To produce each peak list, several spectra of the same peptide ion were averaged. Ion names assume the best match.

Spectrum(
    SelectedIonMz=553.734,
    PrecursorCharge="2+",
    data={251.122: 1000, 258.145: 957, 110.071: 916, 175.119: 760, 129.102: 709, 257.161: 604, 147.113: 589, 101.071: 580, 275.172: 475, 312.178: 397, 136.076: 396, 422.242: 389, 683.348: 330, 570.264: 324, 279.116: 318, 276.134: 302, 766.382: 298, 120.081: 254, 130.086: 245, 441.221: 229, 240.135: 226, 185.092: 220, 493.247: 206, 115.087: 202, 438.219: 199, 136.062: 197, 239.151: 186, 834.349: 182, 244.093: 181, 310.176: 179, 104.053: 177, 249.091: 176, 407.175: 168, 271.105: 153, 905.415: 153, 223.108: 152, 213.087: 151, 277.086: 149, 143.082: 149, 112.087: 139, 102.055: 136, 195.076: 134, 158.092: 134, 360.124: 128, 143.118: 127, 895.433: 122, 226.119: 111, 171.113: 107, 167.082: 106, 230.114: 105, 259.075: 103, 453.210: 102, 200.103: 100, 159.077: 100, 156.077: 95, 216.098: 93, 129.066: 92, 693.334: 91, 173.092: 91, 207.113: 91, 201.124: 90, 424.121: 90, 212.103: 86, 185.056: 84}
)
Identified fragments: [(110.071, "imm(H)"), (175.119, "y1"), (312.178, "y2"), (683.348, "y5"), (570.264, "y4"), (766.382, "y6-CH4SO"), (441.221, "y3"), (104.053, "imm(M)"), (249.091, "a2"), (213.087, "b2-CH4SO"), (277.086, "b2"), (112.087, "imm(R-NH3)"), (102.055, "imm(E)"), (158.092, "y1-NH3"), (360.124, "b3-CH4SO"), (895.433, "y7-CH4SO"), (259.075, "b2-H2O"), (424.121, "b3")]
Best match: M(+15.99)EM(+15.99)LEEHR
Confidence: 99%
Not ruled out: none
Explained intensity: 30% | Bond coverage: 6 of 7 | Source protein: S-formylglutathione hydrolase YeiG (yeiG, P33018) | Position in protein: 1-8 | Species: Escherichia coli | Order not shown by the fragments: M1-E2

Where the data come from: The sample derives from Escherichia coli. Spectra were acquired by HCD fragmentation.